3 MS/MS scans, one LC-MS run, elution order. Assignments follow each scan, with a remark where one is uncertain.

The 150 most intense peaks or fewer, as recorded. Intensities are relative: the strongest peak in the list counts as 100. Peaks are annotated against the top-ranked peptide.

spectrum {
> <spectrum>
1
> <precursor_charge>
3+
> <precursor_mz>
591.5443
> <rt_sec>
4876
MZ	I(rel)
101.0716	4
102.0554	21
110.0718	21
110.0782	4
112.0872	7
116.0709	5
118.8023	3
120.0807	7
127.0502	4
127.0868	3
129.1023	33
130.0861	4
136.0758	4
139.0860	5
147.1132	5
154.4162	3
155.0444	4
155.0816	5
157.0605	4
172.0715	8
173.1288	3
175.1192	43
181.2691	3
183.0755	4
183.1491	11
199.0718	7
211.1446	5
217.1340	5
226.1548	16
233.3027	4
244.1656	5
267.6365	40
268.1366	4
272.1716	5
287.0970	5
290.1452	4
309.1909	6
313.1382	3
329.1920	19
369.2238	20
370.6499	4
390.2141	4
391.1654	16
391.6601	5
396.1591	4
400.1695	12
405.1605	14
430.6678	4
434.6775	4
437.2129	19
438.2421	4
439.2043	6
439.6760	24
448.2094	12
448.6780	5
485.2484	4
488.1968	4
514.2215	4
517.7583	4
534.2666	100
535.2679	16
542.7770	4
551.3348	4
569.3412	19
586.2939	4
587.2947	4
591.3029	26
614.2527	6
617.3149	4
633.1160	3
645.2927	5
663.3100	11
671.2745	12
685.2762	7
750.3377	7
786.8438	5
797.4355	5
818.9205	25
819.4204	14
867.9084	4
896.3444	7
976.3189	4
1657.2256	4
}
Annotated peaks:
175.1192: y1
290.1452: y2
437.2129: y3
534.2666: y4
267.6365: y4++
663.3100: y5
750.3377: y6
645.2927: y5-H2O
614.2527: b6-H3PO4
671.2745: b7-H3PO4
102.0554: a1
112.0872: immonium R-NH3
120.0807: immonium F
268.1366: y4++ isotope
535.2679: y4 isotope
Proposed peptides:
1. ERSDS[Phospho]GGS[Phospho]SSEPFDR - less likely
2. ERSDS[Phospho]GGSS[Phospho]SEPFDR - less likely
3. ERS[Phospho]DSGGS[Phospho]SSEPFDR - less likely
4. ERS[Phospho]DSGGSS[Phospho]SEPFDR - less likely
Same sequence; the site is what is uncertain.
From protein: Protein PRRC2A (PRRC2A, P48634)
Measured neutral mass: 1771.611 Da

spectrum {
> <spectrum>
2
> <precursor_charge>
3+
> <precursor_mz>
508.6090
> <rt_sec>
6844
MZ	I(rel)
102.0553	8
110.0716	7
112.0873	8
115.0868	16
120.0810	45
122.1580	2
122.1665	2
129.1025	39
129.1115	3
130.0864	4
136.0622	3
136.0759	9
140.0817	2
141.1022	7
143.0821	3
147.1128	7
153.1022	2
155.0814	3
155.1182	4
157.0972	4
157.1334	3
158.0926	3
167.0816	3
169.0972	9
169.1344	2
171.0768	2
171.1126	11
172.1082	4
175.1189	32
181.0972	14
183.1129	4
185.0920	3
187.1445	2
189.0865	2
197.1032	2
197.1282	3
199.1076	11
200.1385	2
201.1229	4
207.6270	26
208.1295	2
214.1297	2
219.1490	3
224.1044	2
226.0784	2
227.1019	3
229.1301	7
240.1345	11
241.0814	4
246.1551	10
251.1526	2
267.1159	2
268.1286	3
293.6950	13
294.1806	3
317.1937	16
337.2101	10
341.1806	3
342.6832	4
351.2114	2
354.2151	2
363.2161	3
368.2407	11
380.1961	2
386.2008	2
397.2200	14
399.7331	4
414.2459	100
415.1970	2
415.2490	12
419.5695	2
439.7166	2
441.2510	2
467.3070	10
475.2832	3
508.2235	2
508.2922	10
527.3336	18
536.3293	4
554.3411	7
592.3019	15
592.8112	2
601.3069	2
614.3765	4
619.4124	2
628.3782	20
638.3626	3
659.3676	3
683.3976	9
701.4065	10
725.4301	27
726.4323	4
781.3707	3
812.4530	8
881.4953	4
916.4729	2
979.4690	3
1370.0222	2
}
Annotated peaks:
175.1189: y1
246.1551: y2
317.1937: y3
414.2459: y4
207.6270: y4++
527.3336: y5
628.3782: y6
725.4301: y7
363.2161: y7++
812.4530: y8
158.0926: y1-NH3
229.1301: y2-NH3
397.2200: y4-NH3
354.2151: y7-H2O++
368.2407: b3-H3PO4
467.3070: b4-H3PO4
614.3765: b5-H3PO4
701.4065: b6-H3PO4
781.3707: b6-H2O
351.2114: b6-H3PO4++
399.7331: b7-H3PO4++
439.7166: b7-H2O++
979.4690: b8-H2O
129.1115: a1
115.0868: internal AA-CO
141.1022: internal PA-CO
143.0821: internal AA
157.0972: internal SP-CO
167.0816: internal SP-H2O
169.0972: internal PA
171.1126: internal PT-CO
181.0972: internal PT-H2O
185.0920: internal SP
199.1076: internal PT
240.1345: internal PAA
112.0873: immonium R-NH3
120.0810: immonium F
208.1295: y4++ isotope
415.2490: y4 isotope
726.4323: y7 isotope
Proposed peptides:
1. RKT[Phospho]VFSPTLPAAR - highly likely
Matched intensity: 66%
From protein: Zinc finger CCCH-type antiviral protein 1 (ZC3HAV1, Q7Z2W4)
Measured neutral mass: 1522.805 Da
Order taken from the database: R1-F5

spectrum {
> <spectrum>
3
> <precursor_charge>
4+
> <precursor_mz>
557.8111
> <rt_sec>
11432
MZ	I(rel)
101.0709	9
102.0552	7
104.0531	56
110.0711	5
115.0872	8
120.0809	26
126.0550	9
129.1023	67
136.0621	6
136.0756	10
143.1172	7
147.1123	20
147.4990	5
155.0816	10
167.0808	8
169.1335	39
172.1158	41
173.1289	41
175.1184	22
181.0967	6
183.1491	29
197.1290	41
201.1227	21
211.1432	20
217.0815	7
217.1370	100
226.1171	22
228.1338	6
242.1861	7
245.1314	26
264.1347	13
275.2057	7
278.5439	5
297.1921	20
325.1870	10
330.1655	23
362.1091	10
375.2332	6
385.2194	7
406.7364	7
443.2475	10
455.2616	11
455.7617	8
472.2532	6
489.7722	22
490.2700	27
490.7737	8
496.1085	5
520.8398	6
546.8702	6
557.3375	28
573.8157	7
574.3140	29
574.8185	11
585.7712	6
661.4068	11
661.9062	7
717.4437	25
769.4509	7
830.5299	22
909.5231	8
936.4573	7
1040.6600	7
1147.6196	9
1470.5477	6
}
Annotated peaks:
147.1123: y1
275.2057: y2
717.4437: y6
830.5299: y7
1040.6600: y9
520.8398: y9++
661.4068: y12++
245.1314: b2
129.1023: y1-H2O
585.7712: b11-H2O++
217.1370: a2
330.1655: internal LSE
385.2194: internal GQKA
443.2475: internal LLSE
101.0709: immonium Q
102.0552: immonium E
104.0531: immonium M
661.9062: y12++ isotope
Proposed peptides:
1. MLGQKAT[Phospho]PPPSPLLSELLKK - highly likely
2. MLGQKATPPPS[Phospho]PLLSELLKK - less likely
Same sequence; the site is what is uncertain.
Matched intensity: 38%
Measured neutral mass: 2227.215 Da
Order taken from the database: M1-L2, G3-P8, P9-S11, P12-L13, S15-L18

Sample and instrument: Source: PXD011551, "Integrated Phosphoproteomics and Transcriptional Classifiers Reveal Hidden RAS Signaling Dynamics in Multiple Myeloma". The sample was sourced from Homo sapiens. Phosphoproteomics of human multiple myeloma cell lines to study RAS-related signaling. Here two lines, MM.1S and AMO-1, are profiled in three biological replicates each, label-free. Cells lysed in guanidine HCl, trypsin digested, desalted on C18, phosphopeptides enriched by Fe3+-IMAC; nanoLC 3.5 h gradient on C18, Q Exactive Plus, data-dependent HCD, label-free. Conditions of this sample: health: multiple myeloma; strain: AMO-1; extract: phosphopeptide enrichment (Fe3+-IMAC). Proteolysis: trypsin. Measured on Q Exactive Plus (HCD).